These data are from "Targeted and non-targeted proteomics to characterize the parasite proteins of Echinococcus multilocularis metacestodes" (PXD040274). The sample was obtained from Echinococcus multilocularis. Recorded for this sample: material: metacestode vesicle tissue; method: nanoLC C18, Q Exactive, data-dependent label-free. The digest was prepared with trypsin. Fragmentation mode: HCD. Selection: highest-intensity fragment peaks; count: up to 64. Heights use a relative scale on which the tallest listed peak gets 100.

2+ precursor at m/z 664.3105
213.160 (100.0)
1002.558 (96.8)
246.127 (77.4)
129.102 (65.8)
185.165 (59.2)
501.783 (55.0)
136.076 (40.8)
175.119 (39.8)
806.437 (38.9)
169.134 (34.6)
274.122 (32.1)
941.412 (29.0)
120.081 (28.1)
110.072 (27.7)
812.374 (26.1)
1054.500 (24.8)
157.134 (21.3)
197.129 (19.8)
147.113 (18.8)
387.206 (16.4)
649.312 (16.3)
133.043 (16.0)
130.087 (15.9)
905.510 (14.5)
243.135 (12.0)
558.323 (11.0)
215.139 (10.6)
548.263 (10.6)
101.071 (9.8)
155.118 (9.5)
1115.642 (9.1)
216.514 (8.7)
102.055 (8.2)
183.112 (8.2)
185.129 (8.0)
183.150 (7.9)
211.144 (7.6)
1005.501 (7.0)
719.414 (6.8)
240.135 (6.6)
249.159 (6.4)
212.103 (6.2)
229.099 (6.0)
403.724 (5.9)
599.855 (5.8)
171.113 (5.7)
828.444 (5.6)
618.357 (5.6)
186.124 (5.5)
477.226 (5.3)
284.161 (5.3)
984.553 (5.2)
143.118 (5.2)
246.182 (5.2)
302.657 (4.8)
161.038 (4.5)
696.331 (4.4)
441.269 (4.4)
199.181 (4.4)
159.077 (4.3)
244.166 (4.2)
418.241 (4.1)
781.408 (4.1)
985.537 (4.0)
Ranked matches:
1. C[Carbamidomethyl]LLEYTAAC[Carbamidomethyl]AR (high)
Molecular formula: C55H90N16O18S2; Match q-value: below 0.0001; From protein: Hypothetical transcript (EmuJ_000097300, A0A087VYE7); Observed mass: 1326.606 Da
Peak labels: 175.119: y1 +R, 477.226: y4 +AC[Carbamidomethyl]A, 548.263: y5 +A, 649.312: y6 +T, 812.374: y7 +Y, 941.412: y8 +E, 1054.500: y9 +L, 274.122: b2 +C[Carbamidomethyl]L, 387.206: b3 +L, 133.043: a1, 246.127: a2, 102.055: imm(E), 136.076: imm(Y)
Further peaks fit a co-eluting peptide: IVIPVSTSLKDR/2 at m/z 664.40, with 213.160: b2, 418.241: y3, 618.357: y5, 806.437: y7, 905.510: y8, 1002.558: y9, 1115.642: y10